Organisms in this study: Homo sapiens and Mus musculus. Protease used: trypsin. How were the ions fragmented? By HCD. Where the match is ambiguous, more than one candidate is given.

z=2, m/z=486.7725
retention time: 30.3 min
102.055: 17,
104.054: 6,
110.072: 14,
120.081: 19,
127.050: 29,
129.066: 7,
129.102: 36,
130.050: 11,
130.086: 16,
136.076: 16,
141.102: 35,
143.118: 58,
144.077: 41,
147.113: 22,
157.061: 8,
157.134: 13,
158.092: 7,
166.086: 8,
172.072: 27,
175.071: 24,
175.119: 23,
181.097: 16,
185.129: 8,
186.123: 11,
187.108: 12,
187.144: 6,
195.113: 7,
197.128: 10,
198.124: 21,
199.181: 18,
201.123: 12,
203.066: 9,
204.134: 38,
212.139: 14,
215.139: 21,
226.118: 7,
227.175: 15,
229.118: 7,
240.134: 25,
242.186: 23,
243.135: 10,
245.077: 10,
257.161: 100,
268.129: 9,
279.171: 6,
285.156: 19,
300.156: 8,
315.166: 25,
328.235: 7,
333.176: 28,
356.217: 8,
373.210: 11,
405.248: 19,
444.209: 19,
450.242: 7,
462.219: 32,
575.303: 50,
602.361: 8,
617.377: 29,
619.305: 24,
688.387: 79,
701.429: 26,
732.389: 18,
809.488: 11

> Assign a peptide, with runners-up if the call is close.
[Carbamidomethyl]-NIILEEGK
Assignment confidence: 90%

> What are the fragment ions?
| m/z | ion |
|---|---|
| 257.161 | a2 |
| 688.387 | y6 |
| 575.303 | y5 |
| 144.077 | a1 |
| 204.134 | y2 |
| 129.102 | y1-H2O |
| 462.219 | y4 |
| 333.176 | y3 |
| 172.072 | b1 |
| 315.166 | y3-H2O |
| 147.113 | y1 |
| 215.139 | internal-LE-CO |
| 285.156 | b2 |
| 444.209 | y4-H2O |
| 199.181 | internal-II-CO |
| 102.055 | immonium E |
| 130.086 | y1-NH3 |
| 227.175 | internal-II |
| 187.108 | y2-NH3 |
| 186.123 | y2-H2O |
| 243.135 | internal-LE |
| 268.129 | b2-NH3 |
| 356.217 | internal-ILE |

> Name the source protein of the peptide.
Cofilin-1 (CFL1, P23528, Homo sapiens), residues 46 to 53 (other genes whose proteins hold it: 1).

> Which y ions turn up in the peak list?
y1, y2, y3, y4, y5 and y6.

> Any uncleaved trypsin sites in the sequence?
No missed cleavages.

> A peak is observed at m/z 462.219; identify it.
Peak m/z 462.219 -> y4: the last 4 residues (EEGK), charge 1+.